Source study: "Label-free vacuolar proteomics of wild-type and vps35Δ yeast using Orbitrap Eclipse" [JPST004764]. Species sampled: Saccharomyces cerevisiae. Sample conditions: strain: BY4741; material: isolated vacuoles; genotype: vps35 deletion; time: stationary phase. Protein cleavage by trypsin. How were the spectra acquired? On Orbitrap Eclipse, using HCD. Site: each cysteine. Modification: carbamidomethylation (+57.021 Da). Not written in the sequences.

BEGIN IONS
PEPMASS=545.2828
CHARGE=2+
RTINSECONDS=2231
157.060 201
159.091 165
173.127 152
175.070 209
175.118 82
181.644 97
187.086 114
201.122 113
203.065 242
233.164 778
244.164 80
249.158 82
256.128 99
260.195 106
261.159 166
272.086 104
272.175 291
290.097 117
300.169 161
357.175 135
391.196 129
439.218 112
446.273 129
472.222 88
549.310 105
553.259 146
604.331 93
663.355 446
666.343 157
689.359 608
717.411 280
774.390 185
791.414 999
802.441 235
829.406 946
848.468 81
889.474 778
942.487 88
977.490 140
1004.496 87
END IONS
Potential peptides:
1. FIYLNYEK - firm, 99%
Theoretical neutral mass: 1088.5542 Da
Precursor error: -2.9 ppm
Share of listed intensity explained: 27%
Cleavages seen: 5 of 7
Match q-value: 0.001
Taxon: Saccharomyces cerevisiae
Assignments:
233.164  a2
261.159  b2
391.196  int YLN
439.218  y3
553.259  y4
666.343  y5
829.406  y6
942.487  y7
Looks chimeric with: SDSLNEWIK, charge 2, m/z 546.27; its peaks: b2 203.065, y2 260.195, b3 290.097, y3 446.273, y5 689.359, y6 802.441, y7 889.474, y8 1004.496